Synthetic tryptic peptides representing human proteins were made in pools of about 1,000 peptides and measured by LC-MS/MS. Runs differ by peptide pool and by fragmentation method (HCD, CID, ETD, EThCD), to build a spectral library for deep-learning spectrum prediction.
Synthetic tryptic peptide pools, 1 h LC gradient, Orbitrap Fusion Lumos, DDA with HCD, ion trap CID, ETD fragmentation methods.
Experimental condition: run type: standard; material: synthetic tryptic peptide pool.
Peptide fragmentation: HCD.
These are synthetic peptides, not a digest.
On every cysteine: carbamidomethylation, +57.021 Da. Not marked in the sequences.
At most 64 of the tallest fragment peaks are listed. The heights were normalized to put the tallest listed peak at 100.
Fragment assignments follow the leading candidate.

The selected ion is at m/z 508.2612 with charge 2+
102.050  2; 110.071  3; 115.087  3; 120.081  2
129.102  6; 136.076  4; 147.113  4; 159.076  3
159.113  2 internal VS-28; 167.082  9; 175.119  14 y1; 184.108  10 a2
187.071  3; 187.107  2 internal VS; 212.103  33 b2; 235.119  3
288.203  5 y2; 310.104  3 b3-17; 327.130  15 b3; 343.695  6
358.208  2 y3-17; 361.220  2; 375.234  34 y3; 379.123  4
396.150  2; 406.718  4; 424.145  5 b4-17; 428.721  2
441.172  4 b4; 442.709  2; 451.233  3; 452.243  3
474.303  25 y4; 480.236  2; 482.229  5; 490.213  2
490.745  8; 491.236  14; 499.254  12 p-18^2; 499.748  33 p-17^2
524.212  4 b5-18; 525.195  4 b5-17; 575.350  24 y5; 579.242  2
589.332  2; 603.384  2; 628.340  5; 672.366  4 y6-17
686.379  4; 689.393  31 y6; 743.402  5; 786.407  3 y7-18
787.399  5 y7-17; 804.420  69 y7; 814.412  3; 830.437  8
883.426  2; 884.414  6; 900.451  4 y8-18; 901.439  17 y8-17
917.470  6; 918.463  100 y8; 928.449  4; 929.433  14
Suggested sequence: PNDNTVSLR
ID confidence: high, 99%
Explained intensity: 74%
Termini: one end was not made by the enzyme
Residues the ladder does not order: none